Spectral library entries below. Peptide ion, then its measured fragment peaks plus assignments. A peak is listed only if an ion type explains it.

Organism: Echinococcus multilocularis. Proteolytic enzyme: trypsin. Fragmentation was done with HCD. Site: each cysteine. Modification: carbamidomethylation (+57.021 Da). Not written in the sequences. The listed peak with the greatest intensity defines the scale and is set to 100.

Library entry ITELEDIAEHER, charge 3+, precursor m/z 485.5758
m/z 102.055: 24 "immonium E" | m/z 110.072: 21 "immonium H" | m/z 175.119: 46 "y1" | m/z 187.144: 53 "a2" | m/z 197.129: 37 "b2-H2O" | m/z 203.103: 47 "int(TE-CO)"
m/z 213.087: 9 "int(TE-H2O)" | m/z 215.139: 73 "b2" | m/z 225.123: 13 "int(EL-H2O)" | m/z 231.098: 63 "int(TE)" | m/z 243.134: 25 "int(EL)" | m/z 245.077: 17 "int(ED)"
m/z 304.160: 17 "y2" | m/z 326.170: 16 "b3-H2O" | m/z 344.182: 10 "b3" | m/z 358.161: 22 "int(LED)" | m/z 377.696: 14 "y6++" | m/z 424.192: 8 "y3-NH3"
m/z 435.212: 10 "y7++" | m/z 441.222: 49 "y3" | m/z 490.727: 14 "y8-H2O++" | m/z 499.732: 10 "y8++" | m/z 556.272: 18 "y9++" | m/z 570.263: 39 "y4"
m/z 611.789: 8 "y10-H2O++" | m/z 624.274: 9 "y5-NH3" | m/z 641.300: 100 "y5" | m/z 754.384: 51 "y6" | m/z 869.411: 60 "y7" | m/z 998.454: 66 "y8"
m/z 1111.537: 28 "y9"
Confidence: almost certain, 99%

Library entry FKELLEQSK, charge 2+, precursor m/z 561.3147
m/z 84.045: 5 "immonium E-H2O" | m/z 84.082: 22 "immonium K-NH3" | m/z 86.097: 15 "immonium L/I" | m/z 101.072: 5 "immonium Q" | m/z 102.056: 6 "immonium E" | m/z 120.081: 17 "immonium F"
m/z 129.102: 100 "y1-H2O" | m/z 130.087: 3 "y1-NH3" | m/z 147.113: 8 "y1" | m/z 216.135: 2 "y2-H2O" | m/z 234.145: 6 "y2" | m/z 258.162: 2 "b2-H2O"
m/z 259.145: 2 "b2-NH3" | m/z 276.170: 9 "b2" | m/z 302.665: 7 "y5++" | m/z 344.191: 3 "y3-H2O" | m/z 345.178: 5 "y3-NH3" | m/z 356.218: 2 "int(ELL)"
m/z 362.204: 5 "y3" | m/z 371.192: 2 "int(LEQ)" | m/z 405.213: 8 "b3" | m/z 473.233: 3 "y4-H2O" | m/z 487.780: 7 "y8++" | m/z 491.245: 5 "y4"
m/z 604.330: 10 "y5" | m/z 717.414: 11 "y6" | m/z 828.442: 6 "y7-H2O" | m/z 846.456: 23 "y7"
Confidence: almost certain, 99%

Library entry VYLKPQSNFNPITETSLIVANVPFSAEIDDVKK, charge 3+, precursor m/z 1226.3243
m/z 263.139: 50 "b2" | m/z 275.207: 7 "y2" | m/z 285.155: 11 "int(VAN)" | m/z 294.180: 12 "int(PIT-H2O)" | m/z 312.192: 7 "int(PIT)" | m/z 325.186: 5 "int(NPI)"
m/z 374.276: 7 "y3" | m/z 376.223: 15 "b3" | m/z 384.223: 6 "int(VANV)" | m/z 441.236: 7 "int(PITE)" | m/z 489.303: 9 "y4" | m/z 532.241: 14 "int(PFSAE)"
m/z 542.278: 6 "int(PITET)" | m/z 574.264: 7 "int(PQSNF)" | m/z 596.308: 5 "b10++" | m/z 604.327: 10 "y5" | m/z 624.828: 8 "y11++" | m/z 644.837: 7 "b11++"
m/z 688.302: 19 "int(PQSNFN)" | m/z 717.413: 9 "y6" | m/z 743.391: 6 "b13-NH3++" | m/z 858.431: 5 "b15-NH3++" | m/z 901.466: 8 "b16-H2O++" | m/z 917.488: 9 "y8"
m/z 957.996: 5 "b17-H2O++" | m/z 1004.526: 11 "y9" | m/z 1077.573: 7 "b9" | m/z 1151.583: 5 "y10" | m/z 1191.616: 36 "b10" | m/z 1248.646: 100 "y11"
m/z 1347.715: 9 "y12" | m/z 1532.801: 16 "y14" | m/z 1631.853: 14 "b14"
Confidence: almost certain, 99%